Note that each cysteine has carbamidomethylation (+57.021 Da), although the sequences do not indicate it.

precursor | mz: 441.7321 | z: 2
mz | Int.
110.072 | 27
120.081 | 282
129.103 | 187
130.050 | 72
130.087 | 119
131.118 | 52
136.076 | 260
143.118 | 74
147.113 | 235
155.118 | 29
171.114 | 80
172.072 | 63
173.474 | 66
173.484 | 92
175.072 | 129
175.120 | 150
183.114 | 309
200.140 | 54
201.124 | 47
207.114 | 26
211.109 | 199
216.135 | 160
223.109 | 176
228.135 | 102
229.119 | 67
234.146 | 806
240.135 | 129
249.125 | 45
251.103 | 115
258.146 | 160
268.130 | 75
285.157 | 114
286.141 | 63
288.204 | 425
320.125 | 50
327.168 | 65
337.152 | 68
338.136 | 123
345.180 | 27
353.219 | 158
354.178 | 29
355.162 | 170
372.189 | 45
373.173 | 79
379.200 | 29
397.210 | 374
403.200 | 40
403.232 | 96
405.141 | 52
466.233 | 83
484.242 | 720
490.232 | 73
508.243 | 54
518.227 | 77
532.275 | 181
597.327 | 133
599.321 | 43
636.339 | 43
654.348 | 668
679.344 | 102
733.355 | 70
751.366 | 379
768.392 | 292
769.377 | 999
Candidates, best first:
1. LN(+0.98)GLSYSK	98%
Monoisotopic mass: 881.4494 Da
Mass error: +0.2 ppm
Explained intensity: 63%
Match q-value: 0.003
Source protein: Large ribosomal subunit protein bL20 (rplT, Q728R8)
Order not shown by the fragments: none
What each peak is: 147.113 -> y1+; 234.146 -> y2+; 397.210 -> y3+; 484.242 -> y4+; 597.327 -> y5+; 654.348 -> y6+; 769.377 -> y7+; 229.119 -> b2+; 286.141 -> b3+; 129.103 -> y1-H2O+; 130.087 -> y1-NH3+; 216.135 -> y2-H2O+; 379.200 -> y3-H2O+; 466.233 -> y4-H2O+; 636.339 -> y6-H2O+; 751.366 -> y7-H2O+; 211.109 -> b2-H2O+; 268.130 -> b3-H2O+; 201.124 -> a2+; 258.146 -> a3+; 143.118 -> int(GL-CO); 171.114 -> int(GL); 223.109 -> int(SY-CO); 251.103 -> int(SY); 320.125 -> int(SYS-H2O); 338.136 -> int(SYS); 373.173 -> int(N(+0.98)GLS); 136.076 -> immonium Y

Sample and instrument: This one is from Nitratidesulfovibrio vulgaris str. Hildenborough. Sample details: strain: Hildenborough DSM 644; material: whole cell pellet; treatment: no sulfamethoxazole; dose: 0 µM; medium: hydrogen, acetate, sulfate; time: day 31, late stationary phase; extract: tryptic digest of crude extract. Digestion of the proteins employed trypsin. Which instrument and fragmentation? Orbitrap Fusion and HCD.